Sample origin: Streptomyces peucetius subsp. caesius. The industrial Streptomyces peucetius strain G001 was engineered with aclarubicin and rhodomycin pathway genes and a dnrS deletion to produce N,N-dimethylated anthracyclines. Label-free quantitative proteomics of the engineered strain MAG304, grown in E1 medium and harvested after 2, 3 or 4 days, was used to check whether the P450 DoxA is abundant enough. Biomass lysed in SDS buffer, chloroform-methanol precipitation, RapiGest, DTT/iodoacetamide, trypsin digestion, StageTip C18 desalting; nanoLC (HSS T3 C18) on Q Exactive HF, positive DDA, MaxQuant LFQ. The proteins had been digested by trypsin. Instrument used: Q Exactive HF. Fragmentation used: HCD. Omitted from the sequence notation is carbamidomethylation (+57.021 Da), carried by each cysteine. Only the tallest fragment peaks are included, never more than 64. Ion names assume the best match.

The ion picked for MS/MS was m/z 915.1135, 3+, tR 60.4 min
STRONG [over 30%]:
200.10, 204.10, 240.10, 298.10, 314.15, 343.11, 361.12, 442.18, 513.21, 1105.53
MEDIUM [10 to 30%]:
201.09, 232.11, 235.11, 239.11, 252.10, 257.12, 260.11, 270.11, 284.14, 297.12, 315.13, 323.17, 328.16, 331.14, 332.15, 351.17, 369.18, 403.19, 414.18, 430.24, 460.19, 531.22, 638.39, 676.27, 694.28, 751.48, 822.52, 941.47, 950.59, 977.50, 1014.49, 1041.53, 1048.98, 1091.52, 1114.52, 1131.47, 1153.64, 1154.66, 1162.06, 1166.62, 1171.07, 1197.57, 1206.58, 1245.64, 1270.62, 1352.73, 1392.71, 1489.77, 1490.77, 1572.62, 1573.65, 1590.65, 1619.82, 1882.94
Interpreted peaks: b(3)-H2O = 343.11; y(2) = 204.10; b(3) = 361.12; internal AQ = 200.10; b(5)-H2O = 513.21; b(4)-H2O = 442.18; y(3)-H2O = 314.15; b(19)-H2O++ = 1105.53; y(3)-NH3 = 315.13; b(5) = 531.22; internal ACV = 331.14; b(20)++ = 1171.07; internal CV-CO = 232.11; b(13) = 1590.65; b(19)++ = 1114.52; y(13)-NH3 = 1352.73; b(18)-H2O++ = 1048.98; internal CV = 260.11; b(20)-H2O++ = 1162.06; b(21)++ = 1206.58; b(6)-H2O = 676.27; b(4) = 460.19; internal QQ = 257.12; y(4) = 403.19; b(2) = 201.09; internal AY = 235.11; b(22)++ = 1270.62; y(3) = 332.15; b(13)-H2O = 1572.62; b(21)-H2O++ = 1197.57; internal AQQ = 328.16; b(6) = 694.28
Peptide: EACVAYVEEHWTDLRPASLIAQQG (90%)
Mods: only the fixed ones | Precursor error: +4.2 ppm | Backbone bonds with an ion: 10 of 23 | Observed mass: 2742.319 Da